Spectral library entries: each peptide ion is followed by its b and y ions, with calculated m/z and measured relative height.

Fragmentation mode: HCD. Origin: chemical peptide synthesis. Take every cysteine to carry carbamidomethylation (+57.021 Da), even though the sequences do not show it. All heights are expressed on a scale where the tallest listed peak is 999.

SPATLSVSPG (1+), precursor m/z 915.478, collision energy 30
357.177 <999> [b4],
470.261 <903> [b5],
557.293 <534> [b6],
256.129 <397> [b3],
743.393 <370> [b8],
656.361 <287> [b7],
173.092 <260> [y2],
260.124 <260> [y3],
185.092 <110> [b2]

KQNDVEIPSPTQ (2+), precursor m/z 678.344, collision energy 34
345.177 <999> [y3],
147.076 <629> [y1],
529.262 <480> [y5],
827.426 <450> [b7],
248.124 <270> [y2],
714.342 <210> [b6],
1011.511 <160> [b9],
432.209 <140> [y4],
585.299 <100> [b5],
486.231 <90> [b4],
642.346 <80> [y6],
257.161 <30> [b2],
371.204 <30> [b3],
1209.611 <30> [b11],
870.457 <20> [y8],
924.479 <20> [b8]

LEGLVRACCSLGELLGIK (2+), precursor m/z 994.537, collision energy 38
147.113 <999> [y1],
317.218 <819> [y3],
1445.688 <819> [b13],
300.155 <559> [b3],
430.302 <519> [y4],
243.134 <470> [b2],
1146.539 <350> [b10],
1316.645 <330> [b12],
260.197 <260> [y2],
1259.624 <250> [b11],
543.386 <240> [y5],
723.347 <240> [b13^2+],
1558.772 <220> [b14],
668.409 <210> [b6],
658.826 <190> [b12^2+],
1728.877 <190> [b16],
413.239 <180> [b4],
573.773 <140> [b10^2+],
1059.507 <140> [b9],
729.451 <120> [y7],
899.477 <60> [b8],
530.257 <50> [b9^2+],
739.446 <50> [b7],
630.315 <40> [b11^2+],
873.474 <40> [y16^2+],
1671.856 <40> [b15]

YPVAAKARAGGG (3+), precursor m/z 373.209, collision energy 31
758.427 <999> [y9],
488.258 <549> [y6],
379.717 <509> [y9^2+],
687.390 <460> [y8],
429.253 <410> [b8^2+],
477.778 <370> [y11^2+],
616.353 <320> [y7],
344.198 <210> [y8^2+],
857.495 <190> [y10],
308.680 <150> [y7^2+],
417.220 <90> [y5],
261.119 <50> [y4],
133.061 <30> [y2],
431.229 <10> [b4]

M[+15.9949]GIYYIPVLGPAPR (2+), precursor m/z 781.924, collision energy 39
806.488 <999> [y8],
318.148 <619> [b3],
1245.699 <440> [y11],
205.064 <300> [b2],
1082.636 <280> [y10],
919.572 <240> [y9],
497.283 <110> [y5],
610.367 <80> [y6],
481.212 <70> [b4],
272.172 <50> [y2],
440.262 <40> [y4],
175.119 <30> [y1],
709.436 <30> [y7],
644.275 <20> [b5],
1358.783 <20> [y12],
1415.805 <20> [y13]

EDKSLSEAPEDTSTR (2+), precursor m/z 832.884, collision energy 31
805.369 <999> [y7],
1092.480 <889> [y10],
876.406 <569> [y8],
1292.596 <430> [y12],
710.849 <380> [y13^2+],
1005.448 <330> [y9],
1205.564 <330> [y11],
464.246 <290> [y4],
460.204 <190> [b4],
573.288 <180> [b5],
860.400 <150> [b8],
373.172 <110> [b3],
768.363 <100> [y14^2+],
789.362 <90> [b7],
579.273 <70> [y5],
660.320 <70> [b6],
1201.522 <50> [b11],
175.119 <40> [y1],
363.199 <30> [y3],
708.316 <30> [y6],
276.167 <20> [y2],
245.077 <10> [b2],
957.452 <10> [b9]